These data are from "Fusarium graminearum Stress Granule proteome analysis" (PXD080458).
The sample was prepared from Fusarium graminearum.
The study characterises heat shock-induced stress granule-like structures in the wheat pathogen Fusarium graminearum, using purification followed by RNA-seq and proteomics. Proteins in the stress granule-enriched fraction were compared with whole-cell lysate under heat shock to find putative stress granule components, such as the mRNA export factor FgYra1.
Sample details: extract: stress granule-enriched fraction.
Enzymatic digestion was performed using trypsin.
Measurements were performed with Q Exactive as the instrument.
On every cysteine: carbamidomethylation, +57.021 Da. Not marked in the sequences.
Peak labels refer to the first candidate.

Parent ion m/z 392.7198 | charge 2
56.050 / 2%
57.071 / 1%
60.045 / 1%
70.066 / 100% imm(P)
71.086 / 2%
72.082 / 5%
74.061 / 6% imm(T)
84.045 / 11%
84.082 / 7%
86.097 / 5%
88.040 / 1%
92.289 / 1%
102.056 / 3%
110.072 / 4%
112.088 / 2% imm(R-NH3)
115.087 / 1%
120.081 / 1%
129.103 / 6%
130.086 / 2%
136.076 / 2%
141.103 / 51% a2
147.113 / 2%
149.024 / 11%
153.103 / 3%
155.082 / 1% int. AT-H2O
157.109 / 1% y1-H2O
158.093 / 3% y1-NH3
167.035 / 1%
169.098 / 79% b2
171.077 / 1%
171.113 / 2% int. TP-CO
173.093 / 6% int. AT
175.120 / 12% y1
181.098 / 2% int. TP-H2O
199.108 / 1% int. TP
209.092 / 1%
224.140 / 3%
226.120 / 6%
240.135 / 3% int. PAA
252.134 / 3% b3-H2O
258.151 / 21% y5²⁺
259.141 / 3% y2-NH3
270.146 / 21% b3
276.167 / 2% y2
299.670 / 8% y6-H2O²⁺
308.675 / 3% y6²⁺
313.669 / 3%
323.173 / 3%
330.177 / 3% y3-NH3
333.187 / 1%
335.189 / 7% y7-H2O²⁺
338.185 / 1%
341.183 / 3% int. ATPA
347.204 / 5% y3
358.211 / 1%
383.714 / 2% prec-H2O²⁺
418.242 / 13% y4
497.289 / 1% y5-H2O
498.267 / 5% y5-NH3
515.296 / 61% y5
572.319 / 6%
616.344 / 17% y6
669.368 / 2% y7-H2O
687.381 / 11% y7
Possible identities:
- PATPAATR: 0.99
Modifications: none | Elemental formula: C33H57N11O11 | Precursor error: +1.5 ppm | Share of listed intensity explained: 82% | Bonds covered: 7 of 7 | Protein match: Mitochondrial genome maintenance protein MGM101 (FUG_LOCUS839, A0A4U9F0P9) | Observed mass: 783.425 Da